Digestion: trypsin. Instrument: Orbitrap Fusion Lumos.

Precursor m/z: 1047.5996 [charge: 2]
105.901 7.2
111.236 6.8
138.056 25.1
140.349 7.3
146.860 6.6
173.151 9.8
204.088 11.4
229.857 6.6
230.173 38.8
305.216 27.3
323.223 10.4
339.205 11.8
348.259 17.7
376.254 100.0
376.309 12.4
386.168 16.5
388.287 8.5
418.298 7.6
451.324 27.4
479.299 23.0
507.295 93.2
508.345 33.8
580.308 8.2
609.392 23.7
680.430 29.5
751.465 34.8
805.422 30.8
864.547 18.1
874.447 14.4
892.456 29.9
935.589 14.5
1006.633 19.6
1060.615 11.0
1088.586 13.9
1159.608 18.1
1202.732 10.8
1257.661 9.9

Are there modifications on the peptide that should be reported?
Yes. Mods: a TMTpro tag on the N-terminus and a TMTpro tag on K16.

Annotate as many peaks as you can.
305.22 tag ion, 339.21 internal PVAA, 348.26 a1, 376.25 b1, 386.17 internal PSNS, 451.32 y1, 479.30 a2, 507.30 b2, 508.35 y2, 609.39 y3, 680.43 y4, 751.47 y5, 805.42 b5, 864.55 y6, 874.45 b6-H2O, 892.46 b6, 935.59 y7, 1006.63 y8, 1088.59 b8, 1159.61 b9, 1202.73 y10

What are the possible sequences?
  (tmtpro)-AMPSNSPVAALAATGK(tmtpro) 99%

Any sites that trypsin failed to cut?
Count: 0.

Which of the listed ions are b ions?
b1, b2, b5, b6, b8 and b9.

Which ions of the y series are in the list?
y1, y2, y3, y4, y5, y6, y7, y8 and y10.

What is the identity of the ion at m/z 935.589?
The ion y7 accounts for m/z 935.589: the last 7 residues (ALAATGK), charge 1+.